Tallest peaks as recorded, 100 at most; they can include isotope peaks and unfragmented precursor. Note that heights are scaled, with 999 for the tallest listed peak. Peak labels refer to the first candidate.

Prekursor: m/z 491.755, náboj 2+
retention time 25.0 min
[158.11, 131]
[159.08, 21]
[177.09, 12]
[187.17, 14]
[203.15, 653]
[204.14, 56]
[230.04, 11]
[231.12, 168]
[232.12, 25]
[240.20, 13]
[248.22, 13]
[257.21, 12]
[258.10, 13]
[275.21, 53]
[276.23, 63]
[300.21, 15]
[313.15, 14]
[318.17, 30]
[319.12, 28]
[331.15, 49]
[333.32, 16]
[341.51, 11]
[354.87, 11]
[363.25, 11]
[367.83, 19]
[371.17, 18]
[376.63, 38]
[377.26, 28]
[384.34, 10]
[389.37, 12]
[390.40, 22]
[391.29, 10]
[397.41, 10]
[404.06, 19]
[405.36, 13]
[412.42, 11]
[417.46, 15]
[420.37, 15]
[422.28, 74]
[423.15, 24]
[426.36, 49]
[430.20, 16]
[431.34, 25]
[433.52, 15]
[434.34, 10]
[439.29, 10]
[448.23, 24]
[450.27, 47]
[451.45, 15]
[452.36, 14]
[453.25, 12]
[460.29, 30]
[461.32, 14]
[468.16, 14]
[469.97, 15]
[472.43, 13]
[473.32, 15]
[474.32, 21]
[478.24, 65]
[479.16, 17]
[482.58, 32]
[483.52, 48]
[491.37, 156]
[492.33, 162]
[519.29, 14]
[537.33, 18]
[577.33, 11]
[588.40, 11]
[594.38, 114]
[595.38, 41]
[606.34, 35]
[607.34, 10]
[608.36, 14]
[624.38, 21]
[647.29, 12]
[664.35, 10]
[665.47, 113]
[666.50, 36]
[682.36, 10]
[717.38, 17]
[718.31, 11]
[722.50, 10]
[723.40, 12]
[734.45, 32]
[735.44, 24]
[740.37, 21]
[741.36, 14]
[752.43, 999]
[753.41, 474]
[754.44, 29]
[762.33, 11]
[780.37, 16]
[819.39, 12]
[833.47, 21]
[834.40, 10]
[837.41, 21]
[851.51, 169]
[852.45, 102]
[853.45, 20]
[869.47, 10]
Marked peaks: 752.43 (y7+), 203.15 (a2+), 753.41 (y7+ 13C), 851.51 (y8+), 231.12 (b2+), 594.38 (y5+), 665.47 (y6+), 852.45 (y8+ 13C), 422.28 (y3+), 275.21 (y2+), 426.36 (y8++), 595.38 (y5+ 13C), 666.50 (y6+ 13C), 734.45 (y7-H2O+), 318.17 (b3+), 423.15 (y3+ 13C), 833.47 (y8-H2O+), 834.40 (y8-H2O+ 13C)
Proposed peptide: MVSAGDFKK
Est. probability: 99%
Other contenders: none found
Backbone bonds with an ion: 6 of 8; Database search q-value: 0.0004

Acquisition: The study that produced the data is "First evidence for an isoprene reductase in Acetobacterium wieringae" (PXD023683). The sample: organism: enrichment culture (Acetobacterium wieringae and Comamonas sp.); material: cells; medium: H2/bicarbonate minimal medium; treatment: no isoprene; time: 10 days. The protease here was trypsin. How were the spectra acquired? On Orbitrap Fusion Lumos, using HCD. Expect fragment mass errors of up to 0.5 m/z.